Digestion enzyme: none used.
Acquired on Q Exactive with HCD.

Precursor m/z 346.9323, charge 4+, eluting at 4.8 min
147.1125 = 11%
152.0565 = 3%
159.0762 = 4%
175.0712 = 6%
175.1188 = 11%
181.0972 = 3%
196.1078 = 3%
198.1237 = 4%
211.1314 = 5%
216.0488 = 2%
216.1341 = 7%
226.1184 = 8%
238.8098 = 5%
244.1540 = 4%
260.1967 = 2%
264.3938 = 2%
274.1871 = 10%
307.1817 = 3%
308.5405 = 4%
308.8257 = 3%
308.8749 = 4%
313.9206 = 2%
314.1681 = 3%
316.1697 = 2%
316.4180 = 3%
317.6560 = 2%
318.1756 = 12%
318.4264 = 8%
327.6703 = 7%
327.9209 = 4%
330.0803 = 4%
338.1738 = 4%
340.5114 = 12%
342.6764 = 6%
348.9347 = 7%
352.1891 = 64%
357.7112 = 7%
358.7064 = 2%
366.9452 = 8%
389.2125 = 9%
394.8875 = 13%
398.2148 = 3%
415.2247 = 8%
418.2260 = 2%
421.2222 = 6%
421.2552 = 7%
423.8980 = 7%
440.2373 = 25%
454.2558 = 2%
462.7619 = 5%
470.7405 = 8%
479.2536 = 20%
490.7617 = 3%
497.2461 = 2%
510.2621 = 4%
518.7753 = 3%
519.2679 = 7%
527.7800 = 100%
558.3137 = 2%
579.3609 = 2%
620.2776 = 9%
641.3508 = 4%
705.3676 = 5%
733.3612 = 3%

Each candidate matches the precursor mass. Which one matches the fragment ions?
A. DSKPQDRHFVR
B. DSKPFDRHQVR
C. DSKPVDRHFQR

A = DSKPQDRHFVR. Matched fragment ions of the b and y series: 13 for A, 7 for B and 6 for C.

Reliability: high, 99%
Annotation: y1 (175.1188), y2 (274.1871), y3 (421.2552), y3++ (211.1314), y4 (558.3137), y5++ (357.7112), y5+++ (238.8098), y6++ (415.2247), y7++ (479.2536), y8++ (527.7800), y8+++ (352.1891), y8++++ (264.3938), y9+++ (394.8875), y10+++ (423.8980), y10++++ (318.1756), y7-NH3++ (470.7405), y8-H2O++ (518.7753), y8-NH3++ (519.2679), a2 (175.0712), p-NH3++++ (342.6764), PQ-CO internal (198.1237), SK internal (216.1341), PQ internal (226.1184), PQDR internal (497.2461), y10++++ 13C (318.4264)